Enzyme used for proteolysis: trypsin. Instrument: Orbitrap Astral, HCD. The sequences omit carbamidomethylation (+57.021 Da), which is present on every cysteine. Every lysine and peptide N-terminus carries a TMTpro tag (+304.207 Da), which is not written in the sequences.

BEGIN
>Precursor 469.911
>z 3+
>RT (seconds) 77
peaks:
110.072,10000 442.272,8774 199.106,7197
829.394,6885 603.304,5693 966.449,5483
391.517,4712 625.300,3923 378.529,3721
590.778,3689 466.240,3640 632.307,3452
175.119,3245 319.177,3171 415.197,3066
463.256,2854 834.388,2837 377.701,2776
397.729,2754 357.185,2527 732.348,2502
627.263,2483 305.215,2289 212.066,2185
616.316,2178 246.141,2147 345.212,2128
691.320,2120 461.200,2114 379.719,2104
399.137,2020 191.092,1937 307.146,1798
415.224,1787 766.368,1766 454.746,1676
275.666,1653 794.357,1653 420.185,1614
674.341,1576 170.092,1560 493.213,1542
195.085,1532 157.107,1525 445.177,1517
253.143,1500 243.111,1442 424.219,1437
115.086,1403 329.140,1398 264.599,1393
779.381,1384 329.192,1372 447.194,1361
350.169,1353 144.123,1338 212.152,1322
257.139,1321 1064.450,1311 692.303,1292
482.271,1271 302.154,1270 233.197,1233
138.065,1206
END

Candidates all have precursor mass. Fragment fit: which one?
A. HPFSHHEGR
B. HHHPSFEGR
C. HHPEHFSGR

Answer: C, HHPEHFSGR. b and y ions that find a matching peak: 3 for A, 5 for B and 10 for C.

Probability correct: 99%
Annotation: 110.072 = H immonium | 442.272 = b1+ | 829.394 = y7+ | 603.304 = y5+ | 966.449 = y8+ | 466.240 = y4+ | 175.119 = y1+ | 319.177 = y3+ | 415.197 = y7++ | 732.348 = y6+ | 305.215 = tag ion | 157.107 = y1-H2O+ | 302.154 = y5++